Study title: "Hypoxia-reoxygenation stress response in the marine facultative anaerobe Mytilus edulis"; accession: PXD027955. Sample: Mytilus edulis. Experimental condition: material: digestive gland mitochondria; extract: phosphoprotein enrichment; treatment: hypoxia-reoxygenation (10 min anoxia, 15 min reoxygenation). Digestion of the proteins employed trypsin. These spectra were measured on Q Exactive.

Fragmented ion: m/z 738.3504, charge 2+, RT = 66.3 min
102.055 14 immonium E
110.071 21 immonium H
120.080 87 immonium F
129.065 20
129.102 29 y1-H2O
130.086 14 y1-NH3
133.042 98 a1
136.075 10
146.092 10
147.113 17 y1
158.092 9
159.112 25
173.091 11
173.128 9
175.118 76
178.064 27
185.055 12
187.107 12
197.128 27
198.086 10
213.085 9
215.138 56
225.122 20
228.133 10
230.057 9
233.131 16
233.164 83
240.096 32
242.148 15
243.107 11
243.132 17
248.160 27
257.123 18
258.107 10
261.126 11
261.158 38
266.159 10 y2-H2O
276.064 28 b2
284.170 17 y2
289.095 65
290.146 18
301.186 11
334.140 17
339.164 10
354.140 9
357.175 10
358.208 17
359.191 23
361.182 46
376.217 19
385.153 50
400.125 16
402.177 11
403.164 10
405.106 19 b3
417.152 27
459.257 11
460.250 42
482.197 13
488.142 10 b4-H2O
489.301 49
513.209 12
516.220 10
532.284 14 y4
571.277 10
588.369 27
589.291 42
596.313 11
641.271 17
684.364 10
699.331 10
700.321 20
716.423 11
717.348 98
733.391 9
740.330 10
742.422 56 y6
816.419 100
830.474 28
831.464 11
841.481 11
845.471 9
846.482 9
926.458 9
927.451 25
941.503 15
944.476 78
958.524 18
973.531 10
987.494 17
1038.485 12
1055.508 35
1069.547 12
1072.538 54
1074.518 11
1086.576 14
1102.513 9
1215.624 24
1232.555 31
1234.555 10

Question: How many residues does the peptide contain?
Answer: The peptide has 12 residues.

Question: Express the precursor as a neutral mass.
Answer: Subtract 1.00728 from the m/z and multiply the result by 2: 1474.686 Da.

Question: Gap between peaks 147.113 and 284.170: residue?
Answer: Gap 137.057: histidine (H), residue mass 137.059.

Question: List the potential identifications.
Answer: C[Carbamidomethyl]DETEVPITFHK
ID confidence: 0.90
Further peaks fit a co-eluting peptide: ELC[Carbamidomethyl]QQVQEVADR/2 at m/z 737.85, with y1 175.118, b2 243.132, y2 290.146, y3 361.182, b3 403.164, y4 460.250, y5 589.291, y6 717.348, y7 816.419, y8 944.476, y9 1072.538